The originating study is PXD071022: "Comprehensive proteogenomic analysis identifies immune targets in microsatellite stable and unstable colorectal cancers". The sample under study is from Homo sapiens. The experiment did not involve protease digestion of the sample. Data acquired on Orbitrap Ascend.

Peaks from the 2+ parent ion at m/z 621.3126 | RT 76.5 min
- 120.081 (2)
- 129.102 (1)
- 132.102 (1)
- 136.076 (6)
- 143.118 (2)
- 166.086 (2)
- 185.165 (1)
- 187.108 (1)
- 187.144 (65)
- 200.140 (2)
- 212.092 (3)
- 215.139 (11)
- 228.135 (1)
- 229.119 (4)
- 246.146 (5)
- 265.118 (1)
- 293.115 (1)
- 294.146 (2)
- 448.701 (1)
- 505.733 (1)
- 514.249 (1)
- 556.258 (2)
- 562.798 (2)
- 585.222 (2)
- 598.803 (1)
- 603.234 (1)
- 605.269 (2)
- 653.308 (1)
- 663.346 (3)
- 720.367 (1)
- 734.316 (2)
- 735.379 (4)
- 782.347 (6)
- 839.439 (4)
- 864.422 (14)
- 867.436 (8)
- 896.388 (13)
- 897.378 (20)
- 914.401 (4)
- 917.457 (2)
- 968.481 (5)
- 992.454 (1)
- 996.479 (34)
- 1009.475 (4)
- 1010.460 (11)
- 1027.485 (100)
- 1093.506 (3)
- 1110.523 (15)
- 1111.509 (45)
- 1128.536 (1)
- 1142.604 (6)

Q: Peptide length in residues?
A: 10 residues in total.

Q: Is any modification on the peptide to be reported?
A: No, none to report.

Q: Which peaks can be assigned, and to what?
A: 132.102 = y1 +I; 246.146 = y2 +N; 735.379 = y6; 864.422 = y7 +E; 1027.485 = y8 +Y; 514.249 = y8 2+; 215.139 = b2 +TL; 663.346 = b5 +YER; 720.367 = b6 +G; 867.436 = b7 +F; 996.479 = b8 +E; 1110.523 = b9 +N; 228.135 = y2-H2O; 229.119 = y2-NH3; 1009.475 = y8-H2O; 1010.460 = y8-NH3; 505.733 = y8-NH3 2+; 187.144 = a2; 839.439 = a7; 968.481 = a8; 265.118 = internal YE-CO; 293.115 = internal YE; 120.081 = imm. F; 136.076 = imm. Y

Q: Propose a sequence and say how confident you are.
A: TLYERGFENI - 0.99

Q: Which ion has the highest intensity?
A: The peak at m/z 1027.485 comes from y8, that is, the last 8 residues (YERGFENI), charge 1+.

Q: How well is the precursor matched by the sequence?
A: Taking 621.3117 as the calculated m/z, the error equals +1.5 ppm.